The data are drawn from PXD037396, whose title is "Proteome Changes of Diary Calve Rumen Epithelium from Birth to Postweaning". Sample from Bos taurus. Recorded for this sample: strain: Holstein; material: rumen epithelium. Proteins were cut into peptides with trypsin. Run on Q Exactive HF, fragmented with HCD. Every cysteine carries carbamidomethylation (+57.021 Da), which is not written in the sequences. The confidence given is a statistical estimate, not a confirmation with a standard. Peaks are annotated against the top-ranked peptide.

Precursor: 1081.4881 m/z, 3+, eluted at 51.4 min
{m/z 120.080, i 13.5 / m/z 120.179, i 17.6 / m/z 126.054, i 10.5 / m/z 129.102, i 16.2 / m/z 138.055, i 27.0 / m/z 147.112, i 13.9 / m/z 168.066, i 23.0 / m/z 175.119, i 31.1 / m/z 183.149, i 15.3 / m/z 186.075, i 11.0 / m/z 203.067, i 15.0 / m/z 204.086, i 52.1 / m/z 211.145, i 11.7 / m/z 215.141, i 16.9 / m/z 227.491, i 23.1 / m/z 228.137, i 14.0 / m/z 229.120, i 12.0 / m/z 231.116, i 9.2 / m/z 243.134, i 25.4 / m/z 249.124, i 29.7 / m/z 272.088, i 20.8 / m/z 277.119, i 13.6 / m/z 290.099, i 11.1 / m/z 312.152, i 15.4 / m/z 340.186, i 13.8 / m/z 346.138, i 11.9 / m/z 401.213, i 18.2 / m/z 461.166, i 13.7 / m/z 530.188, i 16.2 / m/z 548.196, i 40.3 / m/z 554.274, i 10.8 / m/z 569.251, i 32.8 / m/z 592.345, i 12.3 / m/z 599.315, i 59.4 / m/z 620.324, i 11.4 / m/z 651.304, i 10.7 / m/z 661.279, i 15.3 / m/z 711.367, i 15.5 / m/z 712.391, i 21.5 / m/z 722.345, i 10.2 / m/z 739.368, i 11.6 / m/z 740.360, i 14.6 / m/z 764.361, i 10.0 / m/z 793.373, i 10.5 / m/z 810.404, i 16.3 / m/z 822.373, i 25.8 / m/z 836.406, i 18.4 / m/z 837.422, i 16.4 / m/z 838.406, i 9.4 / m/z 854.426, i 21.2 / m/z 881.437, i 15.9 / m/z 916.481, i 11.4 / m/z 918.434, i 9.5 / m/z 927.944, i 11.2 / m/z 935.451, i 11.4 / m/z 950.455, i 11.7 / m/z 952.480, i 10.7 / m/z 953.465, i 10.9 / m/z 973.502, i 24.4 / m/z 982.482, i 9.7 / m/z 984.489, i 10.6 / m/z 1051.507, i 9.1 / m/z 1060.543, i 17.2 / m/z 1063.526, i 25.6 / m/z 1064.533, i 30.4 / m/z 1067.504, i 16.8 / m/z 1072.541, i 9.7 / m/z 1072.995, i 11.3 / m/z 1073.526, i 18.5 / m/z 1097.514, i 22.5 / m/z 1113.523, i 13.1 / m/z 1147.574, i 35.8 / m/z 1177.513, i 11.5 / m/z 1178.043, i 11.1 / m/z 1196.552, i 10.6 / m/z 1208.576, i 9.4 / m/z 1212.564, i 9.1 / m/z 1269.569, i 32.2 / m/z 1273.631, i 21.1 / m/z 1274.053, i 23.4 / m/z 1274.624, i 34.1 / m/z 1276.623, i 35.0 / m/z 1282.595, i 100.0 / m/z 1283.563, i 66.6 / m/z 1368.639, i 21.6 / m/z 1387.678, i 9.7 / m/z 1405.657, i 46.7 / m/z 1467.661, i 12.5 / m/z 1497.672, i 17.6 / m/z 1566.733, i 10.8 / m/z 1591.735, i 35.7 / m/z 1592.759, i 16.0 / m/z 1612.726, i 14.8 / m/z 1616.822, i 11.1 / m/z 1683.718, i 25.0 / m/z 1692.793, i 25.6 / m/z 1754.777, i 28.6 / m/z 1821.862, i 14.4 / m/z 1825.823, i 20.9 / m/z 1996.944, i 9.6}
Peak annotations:
147.112  y1
620.324  y5
836.406  y7
950.455  y8
1097.514  y9
1269.569  y11
1368.639  y12
1497.672  y13
1612.726  y14
1683.718  y15
1754.777  y16
1825.823  y17
1177.513  y22^2
1282.595  y24^2
277.119  b2
129.102  y1-18
1274.053  y24-17^2
346.138  b3-18
461.166  b4-18
548.196  b5-18
661.279  b6-18
249.124  a2
272.088  SDS-18 internal
290.099  SDS internal
340.186  PLE internal
120.080  immonium F
Hits:
1) EFSDSIPLENDGLAAADEVGDFNSESKEEK (confident)
Monoisotopic mass: 3241.4423 Da
Error: +0.1 ppm
Explained intensity: 29%
Cleavages seen: 15 of 29
Protein: LRR binding FLII interacting protein 1 (LRRFIP1, A0A3Q1MHP5)
Position in protein: 1041-1070
Order not shown by the fragments: E1-F2, S3-I6, P7-L8, E9-L13, G20-D21, S24-E25, S26-E29